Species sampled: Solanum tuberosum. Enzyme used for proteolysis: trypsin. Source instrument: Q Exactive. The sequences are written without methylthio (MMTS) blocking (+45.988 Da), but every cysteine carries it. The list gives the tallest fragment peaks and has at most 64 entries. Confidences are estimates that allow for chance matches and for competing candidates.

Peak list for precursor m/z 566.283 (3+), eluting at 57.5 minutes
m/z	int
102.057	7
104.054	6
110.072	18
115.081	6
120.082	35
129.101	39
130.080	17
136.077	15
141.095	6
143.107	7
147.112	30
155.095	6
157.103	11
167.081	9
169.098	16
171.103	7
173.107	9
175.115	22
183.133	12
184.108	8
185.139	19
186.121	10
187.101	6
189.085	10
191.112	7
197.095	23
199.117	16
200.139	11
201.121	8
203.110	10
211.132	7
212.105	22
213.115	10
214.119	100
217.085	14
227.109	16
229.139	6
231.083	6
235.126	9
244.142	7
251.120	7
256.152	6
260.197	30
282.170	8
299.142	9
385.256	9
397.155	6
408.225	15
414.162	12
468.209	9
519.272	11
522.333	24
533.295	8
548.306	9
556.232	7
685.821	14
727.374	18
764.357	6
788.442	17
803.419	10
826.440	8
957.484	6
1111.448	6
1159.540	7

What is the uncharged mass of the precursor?
1695.827 Da, which is the difference m/z − 1.00728 multiplied by 3.

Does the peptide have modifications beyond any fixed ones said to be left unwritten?
None.

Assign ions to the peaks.
* 147.112 = y1
* 260.197 = y2
* 533.295 = y5
* 727.374 = y7
* 826.440 = y8
* 957.484 = y9
* 1159.540 = y11
* 685.821 = y13^2
* 214.119 = b2
* 129.101 = y1-H2O
* 197.095 = b2-NH3
* 186.121 = a2
* 414.162 = int. PNSD
* 104.054 = imm(M)
* 110.072 = imm(H)

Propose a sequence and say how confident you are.
VNIPNSDMVGHTGDIK, high, 99%

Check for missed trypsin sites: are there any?
None were missed.

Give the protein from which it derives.
phosphoglycerate mutase (2,3-diphosphoglycerate-independent) (KY290_032755, A0ABQ7UD06), residues 424 to 439; the same sequence is also encoded elsewhere (other genes: 1).